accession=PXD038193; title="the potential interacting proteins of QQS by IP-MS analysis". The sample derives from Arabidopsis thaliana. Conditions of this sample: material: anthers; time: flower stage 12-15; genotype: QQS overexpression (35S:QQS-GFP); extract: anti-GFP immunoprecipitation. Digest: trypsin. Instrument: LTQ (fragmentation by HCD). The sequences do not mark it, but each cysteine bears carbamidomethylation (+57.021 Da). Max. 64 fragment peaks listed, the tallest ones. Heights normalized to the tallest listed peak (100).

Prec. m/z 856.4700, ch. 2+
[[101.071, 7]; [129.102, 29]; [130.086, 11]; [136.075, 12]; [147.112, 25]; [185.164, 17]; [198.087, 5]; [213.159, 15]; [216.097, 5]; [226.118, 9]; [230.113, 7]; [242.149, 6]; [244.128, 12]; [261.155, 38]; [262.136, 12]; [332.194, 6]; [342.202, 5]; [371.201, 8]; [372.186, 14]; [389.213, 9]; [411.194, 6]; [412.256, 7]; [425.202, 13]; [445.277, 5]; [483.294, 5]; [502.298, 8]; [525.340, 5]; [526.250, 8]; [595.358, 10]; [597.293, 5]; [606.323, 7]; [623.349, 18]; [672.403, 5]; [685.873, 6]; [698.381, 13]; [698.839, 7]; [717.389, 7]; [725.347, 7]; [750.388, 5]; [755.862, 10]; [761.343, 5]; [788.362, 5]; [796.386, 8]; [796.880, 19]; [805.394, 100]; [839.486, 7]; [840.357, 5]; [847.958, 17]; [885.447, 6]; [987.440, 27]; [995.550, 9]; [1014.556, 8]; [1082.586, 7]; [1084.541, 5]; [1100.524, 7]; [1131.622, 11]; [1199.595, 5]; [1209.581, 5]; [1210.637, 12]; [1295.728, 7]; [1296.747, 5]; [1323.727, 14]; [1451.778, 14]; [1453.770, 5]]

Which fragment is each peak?
  147.112 y1 +K
  261.155 y2 +N
  389.213 y3 +Q
  502.298 y4 +L
  717.389 y6 +SQ
  1014.556 y9 +PSI
  685.873 y12++ +AER
  750.388 y13++ +E
  213.159 b2 +VL
  342.202 b3 +E
  698.381 b6 +AER
  995.550 b9 +PSI
  1082.586 b10 +S
  1210.637 b11 +Q
  1323.727 b12 +L
  1451.778 b13 +Q
  129.102 y1-H2O
  130.086 y1-NH3
  244.128 y2-NH3
  371.201 y3-H2O
  372.186 y3-NH3
  185.164 a2
  1295.728 a12
  847.958 precursor-NH3++
  101.071 Q immonium

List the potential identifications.
VLEAERPSISQLQNK
ID confidence: 99%

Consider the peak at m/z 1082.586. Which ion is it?
The m/z 1082.586 peak is b10, meaning the first 10 residues (VLEAERPSIS), charge 1+.